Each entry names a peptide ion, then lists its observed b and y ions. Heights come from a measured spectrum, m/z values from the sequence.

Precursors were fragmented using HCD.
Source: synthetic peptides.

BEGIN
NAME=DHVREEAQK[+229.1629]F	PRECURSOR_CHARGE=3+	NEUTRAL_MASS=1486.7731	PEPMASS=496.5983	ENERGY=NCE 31
ProductMz abundance label
-----------------------------
166.09    320       y1
253.09    659       b2
383.68    280       b6++
419.20    190       b7++
483.23    180       b8++
523.34    709       y2
568.82    300       y7++
618.35    999       y8++
651.40    200       y3
661.85    150       b9++
837.38    230       b7
END

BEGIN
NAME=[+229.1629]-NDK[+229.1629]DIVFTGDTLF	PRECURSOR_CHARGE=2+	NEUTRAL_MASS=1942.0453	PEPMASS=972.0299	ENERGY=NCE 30
ProductMz abundance label
-----------------------------
166.09    40        y1
279.17    40        y2
459.24    150       b2
572.34    270       b6++
645.88    290       b7++
653.31    50        y6
696.40    210       b8++
724.91    110       b9++
782.42    999       b10++
832.95    819       b11++
889.49    559       b12++
931.52    160       b4
1044.61   80        b5
1143.68   150       b6
1290.75   80        b7
1448.81   40        b9
END

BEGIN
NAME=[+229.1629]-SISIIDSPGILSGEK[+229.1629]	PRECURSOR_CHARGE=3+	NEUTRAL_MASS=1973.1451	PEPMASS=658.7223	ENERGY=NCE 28
ProductMz abundance label
-----------------------------
376.28    260       y1
381.73    40        y5++
430.29    30        b2
505.32    130       y2
515.31    250       y8++
517.32    60        b3
562.34    569       y3
630.40    250       b4
649.37    999       y4
729.42    20        y12++
743.49    220       b5
762.46    400       y5
858.51    220       b6
932.56    50        y7
945.55    430       b7
1029.61   30        y8
1099.62   270       b9
1212.70   100       b10
END

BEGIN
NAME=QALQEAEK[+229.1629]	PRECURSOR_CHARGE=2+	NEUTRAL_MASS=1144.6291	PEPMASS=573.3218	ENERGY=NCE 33
ProductMz abundance label
-----------------------------
200.10    380       b2
313.19    500       b3
376.28    599       y1
417.23    70        y5++
441.25    90        b4
473.77    70        y6++
505.32    569       y2
576.36    999       y3
641.33    40        b6
705.40    929       y4
833.46    569       y5
946.54    290       y6
1017.58   50        y7
END

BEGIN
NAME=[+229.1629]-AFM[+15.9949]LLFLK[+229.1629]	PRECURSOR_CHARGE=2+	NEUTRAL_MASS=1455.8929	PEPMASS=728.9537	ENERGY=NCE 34
ProductMz abundance label
-----------------------------
301.21    909       b1
376.28    999       y1
448.28    579       b2
489.36    649       y2
595.31    310       b3
636.43    939       y3
708.40    380       b4
749.51    649       y4
821.48    320       b5
862.60    340       y5
968.55    200       b6
1009.63   90        y6
1081.63   140       b7
1156.70   110       y7
END

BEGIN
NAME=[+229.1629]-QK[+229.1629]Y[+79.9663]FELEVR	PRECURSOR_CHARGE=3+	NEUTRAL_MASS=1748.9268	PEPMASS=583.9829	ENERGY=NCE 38
ProductMz abundance label
-----------------------------
120.08    30        Imm-F
175.12    519       y1
274.19    999       y2
403.23    70        y3
479.76    80        b3++
516.31    150       y4
553.30    110       b4++
617.82    569       b5++
645.36    40        y5
674.36    300       b6++
696.86    80        y8++
738.88    619       b7++
788.41    180       b8++
792.43    50        y6
1035.45   20        y7
END

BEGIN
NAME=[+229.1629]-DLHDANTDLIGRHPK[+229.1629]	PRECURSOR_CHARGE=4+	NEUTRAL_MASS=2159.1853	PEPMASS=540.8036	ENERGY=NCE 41
ProductMz abundance label
-----------------------------
237.17    40        y2++
275.17    20        y5+++
298.17    470       b3++
305.70    30        y3++
345.20    579       b1
355.69    999       b4++
376.28    180       y1
383.75    10        y4++
391.21    160       b5++
412.26    100       y5++
448.23    80        b6++
458.28    849       b2
468.80    170       y6++
473.33    519       y2
525.34    360       y7++
556.26    70        b8++
582.86    190       y8++
595.34    100       b3
610.39    80        y3
633.38    180       y9++
690.40    160       y10++
710.37    110       b4
725.92    120       y11++
775.91    20        b12++
781.40    30        b5
783.43    90        y12++
823.51    30        y5
936.59    10        y6
END

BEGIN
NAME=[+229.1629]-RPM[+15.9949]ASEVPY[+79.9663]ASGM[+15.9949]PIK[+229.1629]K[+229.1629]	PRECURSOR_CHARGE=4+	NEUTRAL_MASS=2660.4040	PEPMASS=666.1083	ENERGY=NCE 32
ProductMz abundance label
-----------------------------
351.20    20        b4++
367.27    20        y2++
376.28    50        y1
386.27    20        b1
394.72    30        b5++
459.24    390       b6++
472.34    210       y4++
508.77    999       b7++
545.86    20        y5++
549.30    400       y10+++
557.30    20        b8++
574.37    30        y6++
582.32    20        y11+++
617.88    40        y7++
630.36    160       b3
653.40    50        y8++
678.81    20        b9++
714.33    20        b10++
733.53    20        y2
786.36    20        b12++
823.44    410       y10++
859.88    20        b13++
872.98    40        y11++
917.47    30        b6
943.67    20        y4
1016.54   70        b7
END

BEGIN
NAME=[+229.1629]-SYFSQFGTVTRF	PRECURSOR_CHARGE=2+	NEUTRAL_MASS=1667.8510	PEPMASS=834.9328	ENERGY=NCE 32
ProductMz abundance label
-----------------------------
317.20    649       b1
423.24    100       y3
480.27    559       b2
522.30    120       y4
623.35    80        y5
627.33    559       b3
680.37    310       y6
714.37    370       b4
752.39    899       b11++
827.44    460       y7
842.42    999       b5
955.50    300       y8
989.49    420       b6
1042.53   739       y9
1046.51   340       b7
1147.56   519       b8
1189.60   849       y10
1246.63   230       b9
1347.68   210       b10
1352.66   729       y11
END